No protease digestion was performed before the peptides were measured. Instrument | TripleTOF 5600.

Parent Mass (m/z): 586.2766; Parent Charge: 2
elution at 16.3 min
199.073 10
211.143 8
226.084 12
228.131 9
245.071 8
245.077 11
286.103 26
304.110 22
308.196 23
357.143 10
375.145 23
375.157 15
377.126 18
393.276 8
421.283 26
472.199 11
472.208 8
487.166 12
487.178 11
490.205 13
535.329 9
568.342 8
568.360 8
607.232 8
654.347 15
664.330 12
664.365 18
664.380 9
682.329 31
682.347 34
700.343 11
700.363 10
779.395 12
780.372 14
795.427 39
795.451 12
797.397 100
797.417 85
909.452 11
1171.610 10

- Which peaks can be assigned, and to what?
  211.14 internal-PL; 228.13 internal-IN; 245.08 y2-H2O; 286.10 b3-H2O; 304.11 b3; 308.20 internal-PPL; 357.14 b4-H2O; 375.16 b4; 377.13 y3; 472.20 y4-H2O; 472.21 b5; 490.21 y4; 664.33 b7-H2O; 682.35 b7; 700.34 y6; 779.40 y7-H2O; 780.37 y7-NH3; 795.43 b8; 797.40 y7; 909.45 b9

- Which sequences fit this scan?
  1) SSEAPPLINED, 99%

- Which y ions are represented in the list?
  y3, y4, y6 and y7.

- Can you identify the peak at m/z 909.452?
  The annotation at m/z 909.452 is b9, which stands for the first 9 residues (SSEAPPLIN), charge 1+.

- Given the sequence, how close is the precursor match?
  Taking 586.2775 as the calculated m/z, the error equals -1.5 ppm.

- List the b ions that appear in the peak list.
  b3, b4, b5, b7, b8 and b9.